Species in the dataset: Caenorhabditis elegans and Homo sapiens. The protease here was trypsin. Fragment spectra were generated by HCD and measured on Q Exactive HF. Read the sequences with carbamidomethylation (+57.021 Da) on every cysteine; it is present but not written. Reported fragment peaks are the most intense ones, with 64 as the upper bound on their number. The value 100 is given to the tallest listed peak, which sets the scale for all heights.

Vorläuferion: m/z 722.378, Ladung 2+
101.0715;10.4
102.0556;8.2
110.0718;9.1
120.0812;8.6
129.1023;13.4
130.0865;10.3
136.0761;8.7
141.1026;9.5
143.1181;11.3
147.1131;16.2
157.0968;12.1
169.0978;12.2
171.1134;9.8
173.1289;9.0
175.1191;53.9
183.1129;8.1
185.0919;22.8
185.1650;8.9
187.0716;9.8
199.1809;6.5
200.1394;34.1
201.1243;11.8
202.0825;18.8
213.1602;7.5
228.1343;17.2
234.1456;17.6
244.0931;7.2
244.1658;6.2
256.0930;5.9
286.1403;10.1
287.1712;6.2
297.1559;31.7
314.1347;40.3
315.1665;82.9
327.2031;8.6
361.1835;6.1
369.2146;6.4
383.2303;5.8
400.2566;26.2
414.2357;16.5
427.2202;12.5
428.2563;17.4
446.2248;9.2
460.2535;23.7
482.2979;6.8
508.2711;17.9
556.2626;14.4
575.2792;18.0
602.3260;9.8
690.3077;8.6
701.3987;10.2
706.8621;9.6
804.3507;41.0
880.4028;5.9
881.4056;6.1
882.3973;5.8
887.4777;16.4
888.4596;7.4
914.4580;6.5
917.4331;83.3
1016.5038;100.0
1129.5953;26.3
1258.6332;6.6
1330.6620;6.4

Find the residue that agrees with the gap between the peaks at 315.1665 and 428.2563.
gap=113.0898; residue=leucine or isoleucine (L/I); residue mass=113.0841

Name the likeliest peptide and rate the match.
ISNIVINDDVADR
Estimated confidence: 99%

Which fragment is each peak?
ion	m/z
y1	175.12
y3	361.18
y4	460.25
y5	575.28
y6	690.31
y7	804.35
y8	917.43
y9	1016.50
y10	1129.60
y12	1330.66
b2	201.12
b3	315.17
b4	428.26
b2-H2O	183.11
b3-H2O	297.16
a2	173.13
a3	287.17
a4	400.26
internal VA-CO	143.12
internal VA	171.11
internal IV-CO	185.17
internal AD	187.07
internal NI-CO	200.14
internal SN	202.08
internal IV	213.16
internal NI	228.13
internal DVA	286.14
internal NIV	327.20
internal SNIV	414.24

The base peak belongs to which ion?
At m/z 1016.5038: y9, corresponding to the last 9 residues (VINDDVADR), charge 1+.

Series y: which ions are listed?
y1, y3, y4, y5, y6, y7, y8, y9, y10 and y12.